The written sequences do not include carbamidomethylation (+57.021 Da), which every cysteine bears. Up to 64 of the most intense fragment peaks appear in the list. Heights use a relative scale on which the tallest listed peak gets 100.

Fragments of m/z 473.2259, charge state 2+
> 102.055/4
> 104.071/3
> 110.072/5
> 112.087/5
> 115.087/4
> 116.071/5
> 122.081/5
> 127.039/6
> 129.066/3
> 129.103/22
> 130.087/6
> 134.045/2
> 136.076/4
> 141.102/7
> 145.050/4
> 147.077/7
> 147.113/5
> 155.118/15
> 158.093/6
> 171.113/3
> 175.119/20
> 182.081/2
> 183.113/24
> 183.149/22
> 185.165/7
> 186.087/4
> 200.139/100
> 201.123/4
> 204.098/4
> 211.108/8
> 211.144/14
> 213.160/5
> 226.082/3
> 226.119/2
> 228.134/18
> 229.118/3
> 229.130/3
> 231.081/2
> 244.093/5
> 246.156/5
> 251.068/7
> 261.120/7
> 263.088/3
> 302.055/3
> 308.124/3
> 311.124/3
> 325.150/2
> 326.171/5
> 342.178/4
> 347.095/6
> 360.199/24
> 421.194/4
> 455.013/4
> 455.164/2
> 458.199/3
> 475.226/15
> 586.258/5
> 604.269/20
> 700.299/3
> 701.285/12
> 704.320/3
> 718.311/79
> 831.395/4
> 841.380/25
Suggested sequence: NLNEDNAR
Chance of being right: 0.99
Mods: none
Cleavages seen: 7 of 7
Neutral mass: 944.437 Da
Specificity: one end was not made by the enzyme
Order taken from the database: none
Assignments: 102.055 imm E; 112.087 imm R-17; 158.093 y1-17; 175.119 y1; 186.087 NA internal; 200.139 a2; 211.108 b2-17; 226.082 NE-18 internal; 228.134 b2; 229.130 y2-17; 244.093 NE internal; 246.156 y2; 325.150 b3-17; 342.178 b3; 360.199 y3; 458.199 y4-17; 475.226 y4; 604.269 y5; 701.285 y6-17; 718.311 y6; 831.395 y7

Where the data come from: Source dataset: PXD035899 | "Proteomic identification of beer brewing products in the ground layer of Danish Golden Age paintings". Canvas samples extracted in GuHCl/TCEP/CAA/Tris at 80°C, LysC then trypsin digestion, C18 stage-tip cleanup; nanoLC C18 77 min gradient, DDA on Q Exactive HF (pilot top12, main top10) or Q Exactive HF-X. The proteins underwent trypsin digestion. MS instrument: Q Exactive HF | fragmentation: HCD.